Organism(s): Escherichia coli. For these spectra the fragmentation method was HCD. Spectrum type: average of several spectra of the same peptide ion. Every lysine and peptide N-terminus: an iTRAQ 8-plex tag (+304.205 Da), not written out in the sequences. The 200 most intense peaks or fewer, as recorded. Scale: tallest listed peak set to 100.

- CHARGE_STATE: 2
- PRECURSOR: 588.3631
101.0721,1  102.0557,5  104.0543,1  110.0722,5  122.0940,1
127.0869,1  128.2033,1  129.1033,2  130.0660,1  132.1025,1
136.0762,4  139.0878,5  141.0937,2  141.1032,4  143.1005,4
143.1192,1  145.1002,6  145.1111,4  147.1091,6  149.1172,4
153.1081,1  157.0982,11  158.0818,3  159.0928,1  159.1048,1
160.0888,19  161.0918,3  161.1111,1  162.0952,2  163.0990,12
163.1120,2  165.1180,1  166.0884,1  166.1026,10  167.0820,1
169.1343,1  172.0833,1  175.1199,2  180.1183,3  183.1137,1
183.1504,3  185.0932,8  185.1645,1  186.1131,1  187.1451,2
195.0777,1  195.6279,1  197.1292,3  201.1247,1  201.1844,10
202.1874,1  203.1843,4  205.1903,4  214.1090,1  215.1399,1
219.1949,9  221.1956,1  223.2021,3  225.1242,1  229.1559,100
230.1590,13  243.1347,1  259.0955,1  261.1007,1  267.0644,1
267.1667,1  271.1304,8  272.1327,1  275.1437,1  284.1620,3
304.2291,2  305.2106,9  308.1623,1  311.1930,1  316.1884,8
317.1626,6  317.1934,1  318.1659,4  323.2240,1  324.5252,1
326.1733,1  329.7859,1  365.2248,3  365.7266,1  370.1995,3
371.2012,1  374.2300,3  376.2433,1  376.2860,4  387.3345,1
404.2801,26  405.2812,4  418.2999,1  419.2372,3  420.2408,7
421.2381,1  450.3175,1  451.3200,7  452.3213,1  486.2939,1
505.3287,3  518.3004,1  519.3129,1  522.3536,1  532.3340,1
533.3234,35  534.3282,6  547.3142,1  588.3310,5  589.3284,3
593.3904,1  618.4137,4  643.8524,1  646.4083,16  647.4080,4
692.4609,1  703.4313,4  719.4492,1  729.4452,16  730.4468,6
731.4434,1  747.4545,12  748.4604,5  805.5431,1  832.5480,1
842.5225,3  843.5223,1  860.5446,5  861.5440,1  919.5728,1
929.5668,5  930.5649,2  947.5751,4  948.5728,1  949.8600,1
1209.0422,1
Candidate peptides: {"VEITLSPL": "99%"}
Chemical formula: C47[13C]7H94N11[15N]O16 | Organism: Escherichia coli | Order not fixed by the main ion series: none
Assignments: Imm-E 102.0557, y1 132.1025, internal SP-CO 157.0982, internal SP-H2O 167.0820, internal LS-H2O 183.1137, internal SP 185.0932, internal IT-CO 187.1451, internal IT-H2O 197.1292, internal LS 201.1247, internal IT 215.1399, internal EI-H2O 225.1242, y2 229.1559, y2 isotope 230.1590, internal EI 243.1347, whole tag 305.2106, y3 316.1884, y3 isotope 317.1934, a1 376.2860, b1 404.2801, b1 isotope 405.2812, a2 505.3287, b2 533.3234, b2 isotope 534.3282, a3 618.4137, b3 646.4083, b3 isotope 647.4080, b4-H2O 729.4452, b4-H2O isotope 730.4468, b4-H2O 2nd isotope 731.4434, b4 747.4545, b4 isotope 748.4604, a5 832.5480, b5-H2O 842.5225, b5-H2O isotope 843.5223, b5 860.5446, b5 isotope 861.5440, a6 919.5728, b6-H2O 929.5668, b6-H2O isotope 930.5649, b6 947.5751, b6 isotope 948.5728